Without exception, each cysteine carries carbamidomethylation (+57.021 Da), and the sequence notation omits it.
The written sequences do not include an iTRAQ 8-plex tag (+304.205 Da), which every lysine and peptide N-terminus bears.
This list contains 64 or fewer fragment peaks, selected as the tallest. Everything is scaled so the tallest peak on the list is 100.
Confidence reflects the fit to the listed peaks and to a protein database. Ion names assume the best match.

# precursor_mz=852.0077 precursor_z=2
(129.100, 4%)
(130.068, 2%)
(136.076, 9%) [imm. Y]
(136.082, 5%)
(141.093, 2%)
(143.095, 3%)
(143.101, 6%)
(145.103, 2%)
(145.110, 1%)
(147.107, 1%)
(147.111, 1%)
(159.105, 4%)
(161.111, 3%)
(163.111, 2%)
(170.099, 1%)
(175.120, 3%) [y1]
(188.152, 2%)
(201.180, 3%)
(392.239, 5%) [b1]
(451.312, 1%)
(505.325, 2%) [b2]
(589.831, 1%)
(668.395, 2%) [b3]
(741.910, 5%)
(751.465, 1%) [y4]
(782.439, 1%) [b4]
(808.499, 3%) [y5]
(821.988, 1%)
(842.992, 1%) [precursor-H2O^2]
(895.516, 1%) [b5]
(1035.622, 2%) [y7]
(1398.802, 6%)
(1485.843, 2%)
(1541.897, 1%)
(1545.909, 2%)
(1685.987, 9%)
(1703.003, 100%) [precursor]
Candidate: SLYNLGGSKR (very high)
Chemical formula: C61[13C]14H127N21[15N]2O21
Calculated mass: 1701.9987 Da
Mass error: +1.2 ppm
Explained intensity: 65%
Source protein: Keratin, type II cytoskeletal 5 (KRT5, P13647)
Protein's organism: Homo sapiens
Precursor neutral mass: 1702.001 Da

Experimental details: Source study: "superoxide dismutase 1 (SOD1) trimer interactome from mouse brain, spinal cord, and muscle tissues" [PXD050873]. Taxon: Mus musculus. Sample details: genotype: wild type; material: skeletal muscle; extract: bead-bound proteins from SOD1 pull-down. Protease used: trypsin. Spectrometer: 5800 TOF/TOF.